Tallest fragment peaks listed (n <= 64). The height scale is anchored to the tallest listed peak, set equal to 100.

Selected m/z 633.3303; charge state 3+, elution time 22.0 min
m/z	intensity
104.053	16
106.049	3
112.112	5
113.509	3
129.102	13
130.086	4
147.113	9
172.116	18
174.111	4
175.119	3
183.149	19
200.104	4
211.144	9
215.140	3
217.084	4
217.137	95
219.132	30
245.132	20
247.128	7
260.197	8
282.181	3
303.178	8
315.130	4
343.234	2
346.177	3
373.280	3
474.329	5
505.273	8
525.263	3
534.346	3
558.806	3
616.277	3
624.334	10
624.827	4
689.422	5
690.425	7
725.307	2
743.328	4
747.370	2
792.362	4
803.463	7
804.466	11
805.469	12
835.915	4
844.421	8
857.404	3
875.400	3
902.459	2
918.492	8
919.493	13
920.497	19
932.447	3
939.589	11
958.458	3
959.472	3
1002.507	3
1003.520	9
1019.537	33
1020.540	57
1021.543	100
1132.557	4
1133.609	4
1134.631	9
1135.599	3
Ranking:
- (+26.02)-ALANEIKEAANNQGSSVR 40%
Peaks accounted for: 175.119 = y1+ | 183.149 = a2+ | 211.144 = b2+ | 282.181 = b3+ | 315.130 = int ANE | 505.273 = y5+ | 525.263 = b5+ | 747.370 = y7+ | 835.915 = y16-NH3++ | 844.421 = y16++ | 932.447 = y9+ | 1020.540 = b10-NH3+

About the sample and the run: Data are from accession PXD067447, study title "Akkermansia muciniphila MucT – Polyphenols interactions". Source species: Akkermansia muciniphila ATCC BAA-835. Conditions of this sample: strain: MucT (ATCC BAA-835); material: cells; medium: basal medium; treatment: vehicle control; time: 21 h. Protein cleavage by trypsin. Instrument = Orbitrap Exploris 480; fragmentation = HCD.